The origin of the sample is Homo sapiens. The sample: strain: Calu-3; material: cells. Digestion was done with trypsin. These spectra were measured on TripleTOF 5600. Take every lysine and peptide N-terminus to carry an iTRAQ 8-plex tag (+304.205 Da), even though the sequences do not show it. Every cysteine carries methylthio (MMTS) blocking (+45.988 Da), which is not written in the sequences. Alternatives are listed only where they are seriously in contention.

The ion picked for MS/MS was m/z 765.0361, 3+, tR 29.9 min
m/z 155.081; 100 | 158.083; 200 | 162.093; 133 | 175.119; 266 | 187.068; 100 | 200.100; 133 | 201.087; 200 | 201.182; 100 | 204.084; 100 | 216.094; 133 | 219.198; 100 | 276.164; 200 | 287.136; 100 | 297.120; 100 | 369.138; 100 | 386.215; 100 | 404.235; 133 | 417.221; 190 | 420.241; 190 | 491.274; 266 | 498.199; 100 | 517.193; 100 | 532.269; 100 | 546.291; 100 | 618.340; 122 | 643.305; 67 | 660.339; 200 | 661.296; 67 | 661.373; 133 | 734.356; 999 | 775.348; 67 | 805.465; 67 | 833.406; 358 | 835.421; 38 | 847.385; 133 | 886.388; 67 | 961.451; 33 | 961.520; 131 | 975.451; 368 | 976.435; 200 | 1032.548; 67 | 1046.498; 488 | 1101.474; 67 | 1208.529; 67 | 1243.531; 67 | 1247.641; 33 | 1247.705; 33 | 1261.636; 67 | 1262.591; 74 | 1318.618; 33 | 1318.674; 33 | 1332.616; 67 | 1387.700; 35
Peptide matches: {"DAQDVQASQAEADQQQTR": 0.99}
Error: -0.9 ppm
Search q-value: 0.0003
Measured neutral mass: 2292.086 Da
Order not fixed by the main ion series: Q3-D4, V5-Q6, A7-Q9, E11-D13
Fragment ions: {"y1": 175.119, "y2": 276.164, "y5": 660.339, "y8": 975.451, "y9": 1046.498, "y12": 1332.616, "b1": 420.241, "b2": 491.274, "b4": 734.356, "b9": 1247.641, "b10": 1318.674, "y3-H2O": 386.215, "y5-NH3": 643.305, "int. AE": 201.087, "int. QAS": 287.136}